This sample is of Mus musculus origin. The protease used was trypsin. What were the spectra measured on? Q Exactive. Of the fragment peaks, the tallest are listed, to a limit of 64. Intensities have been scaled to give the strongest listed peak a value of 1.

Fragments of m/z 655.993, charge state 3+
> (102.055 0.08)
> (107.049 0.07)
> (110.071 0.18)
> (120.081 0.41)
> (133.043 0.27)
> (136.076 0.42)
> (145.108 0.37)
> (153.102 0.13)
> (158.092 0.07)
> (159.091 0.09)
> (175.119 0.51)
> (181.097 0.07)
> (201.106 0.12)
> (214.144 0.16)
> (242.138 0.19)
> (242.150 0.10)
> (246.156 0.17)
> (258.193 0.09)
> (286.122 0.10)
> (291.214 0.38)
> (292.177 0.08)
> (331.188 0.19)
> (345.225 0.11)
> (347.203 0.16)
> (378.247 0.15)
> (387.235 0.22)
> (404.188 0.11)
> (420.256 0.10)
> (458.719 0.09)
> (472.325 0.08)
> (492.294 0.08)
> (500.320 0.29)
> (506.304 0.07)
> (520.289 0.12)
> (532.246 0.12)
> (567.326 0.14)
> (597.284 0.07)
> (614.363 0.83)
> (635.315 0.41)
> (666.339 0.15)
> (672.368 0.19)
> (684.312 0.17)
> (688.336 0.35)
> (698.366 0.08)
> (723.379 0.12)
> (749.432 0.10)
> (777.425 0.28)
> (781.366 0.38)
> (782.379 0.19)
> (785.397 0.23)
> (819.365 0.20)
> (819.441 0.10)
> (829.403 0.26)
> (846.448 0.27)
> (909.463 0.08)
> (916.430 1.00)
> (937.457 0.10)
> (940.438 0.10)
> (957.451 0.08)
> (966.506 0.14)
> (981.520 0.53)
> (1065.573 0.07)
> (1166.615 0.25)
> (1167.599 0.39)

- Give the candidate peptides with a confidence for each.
  (+144.10)-LELNYC(+57.02)IPMGVQGGDR
Chance of being right: 99%

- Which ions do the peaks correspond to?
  {"y9": 916.430, "b4": 614.363, "y1": 175.119, "Imm-Y": 136.076, "y14-18^2+": 781.366, "tag ion": 145.108, "y7": 688.336, "b3": 500.320, "b5": 777.425, "Imm-C(cam)": 133.043, "b2": 387.235, "y5": 532.246, "y4": 404.188, "a5": 749.432, "b6": 937.457, "int. PMG": 286.122, "b1": 258.193, "y9^2+": 458.719, "a6": 909.463, "a3": 472.325, "Imm-E": 102.055, "y1-17": 158.092}

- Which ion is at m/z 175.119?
  m/z 175.119 corresponds to y1, i.e. the last residue (R), charge 1+.

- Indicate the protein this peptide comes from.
  Sorting and assembly machinery component 50 homolog (Samm50, Q8BGH2), residues 440 to 455.